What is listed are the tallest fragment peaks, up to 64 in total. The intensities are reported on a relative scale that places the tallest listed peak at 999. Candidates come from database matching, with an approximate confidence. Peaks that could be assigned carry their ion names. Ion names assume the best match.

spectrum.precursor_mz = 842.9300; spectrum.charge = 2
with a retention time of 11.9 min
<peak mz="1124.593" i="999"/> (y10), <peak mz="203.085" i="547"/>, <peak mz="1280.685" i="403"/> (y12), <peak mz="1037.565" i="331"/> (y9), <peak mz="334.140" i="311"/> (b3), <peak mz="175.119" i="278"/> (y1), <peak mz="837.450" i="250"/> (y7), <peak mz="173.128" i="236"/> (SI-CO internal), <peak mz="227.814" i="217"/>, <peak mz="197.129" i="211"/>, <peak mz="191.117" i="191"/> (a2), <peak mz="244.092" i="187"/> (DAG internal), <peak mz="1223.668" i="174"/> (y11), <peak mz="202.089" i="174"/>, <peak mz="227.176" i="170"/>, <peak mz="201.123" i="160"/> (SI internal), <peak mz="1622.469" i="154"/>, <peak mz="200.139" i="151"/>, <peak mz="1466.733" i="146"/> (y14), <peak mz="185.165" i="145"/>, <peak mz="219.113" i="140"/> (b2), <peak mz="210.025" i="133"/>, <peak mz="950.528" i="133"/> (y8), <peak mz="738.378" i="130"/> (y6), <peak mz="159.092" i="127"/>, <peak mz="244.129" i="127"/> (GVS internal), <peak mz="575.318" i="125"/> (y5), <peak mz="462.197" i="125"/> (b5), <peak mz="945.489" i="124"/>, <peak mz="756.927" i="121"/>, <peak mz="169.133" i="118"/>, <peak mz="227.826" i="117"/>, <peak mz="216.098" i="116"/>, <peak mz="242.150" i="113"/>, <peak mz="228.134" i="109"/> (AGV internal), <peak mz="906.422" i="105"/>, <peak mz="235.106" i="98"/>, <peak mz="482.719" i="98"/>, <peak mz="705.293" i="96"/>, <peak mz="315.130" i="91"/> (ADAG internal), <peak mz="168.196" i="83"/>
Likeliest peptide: FADAGVSSIVYTDIAR (firm, 99%)
PTMs: none
Formula: C75H117N19O25
Bonds covered: 11 of 15
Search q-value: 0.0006
Precursor neutral mass: 1683.845 Da
Residues the ladder does not order: F1-A2, T12-A15

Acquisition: Proteolysis: trypsin. Data acquired on Orbitrap Exploris 240.